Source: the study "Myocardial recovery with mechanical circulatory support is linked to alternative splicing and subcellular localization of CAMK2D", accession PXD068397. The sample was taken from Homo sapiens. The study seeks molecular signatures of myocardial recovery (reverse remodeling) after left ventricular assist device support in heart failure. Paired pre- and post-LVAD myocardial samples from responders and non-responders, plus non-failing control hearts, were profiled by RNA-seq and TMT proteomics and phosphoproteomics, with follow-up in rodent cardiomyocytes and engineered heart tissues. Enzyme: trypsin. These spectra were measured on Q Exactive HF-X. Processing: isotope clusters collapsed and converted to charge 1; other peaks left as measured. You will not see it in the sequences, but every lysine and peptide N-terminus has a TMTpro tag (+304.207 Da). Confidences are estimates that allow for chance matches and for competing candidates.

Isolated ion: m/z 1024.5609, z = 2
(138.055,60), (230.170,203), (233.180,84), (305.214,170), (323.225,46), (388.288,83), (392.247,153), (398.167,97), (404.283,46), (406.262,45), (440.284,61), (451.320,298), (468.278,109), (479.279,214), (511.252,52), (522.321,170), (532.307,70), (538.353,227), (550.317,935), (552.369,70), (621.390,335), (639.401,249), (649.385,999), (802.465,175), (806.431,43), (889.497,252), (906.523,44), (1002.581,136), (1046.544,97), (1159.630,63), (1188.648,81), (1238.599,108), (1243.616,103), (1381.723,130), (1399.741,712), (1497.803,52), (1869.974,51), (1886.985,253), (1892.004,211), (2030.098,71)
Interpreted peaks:
mz,ion
451.320,y1
538.353,y2
639.401,y3
802.465,y4
889.497,y5
1002.581,y6
1188.648,y8
1399.741,y10
392.247,b1
479.279,b2
550.317,b3
649.385,b4
1046.544,b8
1159.630,b9
621.390,y3-H2O
1381.723,y10-H2O
532.307,b3-H2O
522.321,a3
398.167,PNGE internal
511.252,PNGEL internal
305.214,intact tag
Call: SSAVPNGELSYTSK
Match probability: 0.99
Calculated mass: 2047.1083 Da | Precursor mass error: -0.5 ppm | Matched intensity: 76% | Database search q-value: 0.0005 | Protein: A-kinase anchor protein 6 (AKAP6, Q13023) | Location: 526-539 | Order not fixed by the main ion series: P5-N6, G7-E8